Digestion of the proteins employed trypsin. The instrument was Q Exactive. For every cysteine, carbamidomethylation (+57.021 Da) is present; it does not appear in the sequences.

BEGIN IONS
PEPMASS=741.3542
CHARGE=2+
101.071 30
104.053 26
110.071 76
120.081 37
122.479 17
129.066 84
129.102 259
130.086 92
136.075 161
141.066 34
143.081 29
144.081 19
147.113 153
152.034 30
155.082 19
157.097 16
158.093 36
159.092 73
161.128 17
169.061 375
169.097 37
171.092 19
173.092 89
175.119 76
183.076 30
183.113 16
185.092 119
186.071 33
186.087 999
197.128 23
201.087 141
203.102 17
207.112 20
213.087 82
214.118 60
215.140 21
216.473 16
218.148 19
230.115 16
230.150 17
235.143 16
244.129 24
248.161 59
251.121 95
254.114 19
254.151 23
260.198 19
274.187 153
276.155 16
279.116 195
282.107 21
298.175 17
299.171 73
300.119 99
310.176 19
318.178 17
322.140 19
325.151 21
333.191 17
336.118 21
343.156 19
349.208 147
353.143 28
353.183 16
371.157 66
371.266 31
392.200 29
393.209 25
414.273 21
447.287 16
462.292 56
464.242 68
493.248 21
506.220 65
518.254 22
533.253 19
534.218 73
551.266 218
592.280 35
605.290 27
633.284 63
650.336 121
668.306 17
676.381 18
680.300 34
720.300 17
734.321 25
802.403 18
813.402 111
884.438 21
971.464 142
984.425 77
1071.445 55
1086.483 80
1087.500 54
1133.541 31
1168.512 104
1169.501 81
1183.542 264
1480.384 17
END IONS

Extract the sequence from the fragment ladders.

The neutral mass calculated from the precursor m/z 741.3542 and charge 2+ is 1480.694 Da.

From the C-terminus, the y series, with water plus one proton (19.018) as its origin:
y1 147.113: +128.095 = K
y2 276.155: +129.042 = E
y4 464.242: +188.087 = a gap that fits S + T (order open)
y5 551.266: +87.024 = S
y6 650.336: +99.070 = V
y7 813.402: +163.066 = Y
y8 884.438: +71.036 = A
y9 971.464: +87.026 = S
y10 1086.483: +115.019 = D
y11 1183.542: +97.059 = P
Spacing between the final y ion and MH+: 298.16 = an open gap

b ladder from the N-terminus, baseline proton = 1.007:
b2 186.087: +185.080 = a gap that fits A + N, or G + Q (order open)
b3 299.171: +113.084 = L/I

From these steps alone: [185.080]LPDSAYVS[188.087]EK. Mass does not tell L from I, so L stands for either.

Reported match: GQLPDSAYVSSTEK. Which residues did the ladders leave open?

185.080: GQ, 185.080 by calculation
188.087: ST, 188.080 by calculation
Total: 1480.705 Da calculated, 1480.694 Da from the precursor.

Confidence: 90%
Marked peaks:
y1: 147.113
y2: 276.155
y4: 464.242
y5: 551.266
y6: 650.336
y7: 813.402
y8: 884.438
y9: 971.464
y10: 1086.483
y11: 1183.542
y11 2+: 592.280
b2: 186.087
b3: 299.171
y1-H2O: 129.102
y1-NH3: 130.086
y5-H2O: 533.253
b2-NH3: 169.061
b5-H2O: 493.248
b11-H2O: 1087.500
a2: 158.093
internal PD-CO: 185.092
internal PD: 213.087
internal PDS-H2O: 282.107
internal PDS: 300.119
internal SAY: 322.140
internal PDSA: 371.157
internal PDSAY: 534.218
internal PDSAYV: 633.284
imm(Q): 101.071
imm(Y): 136.075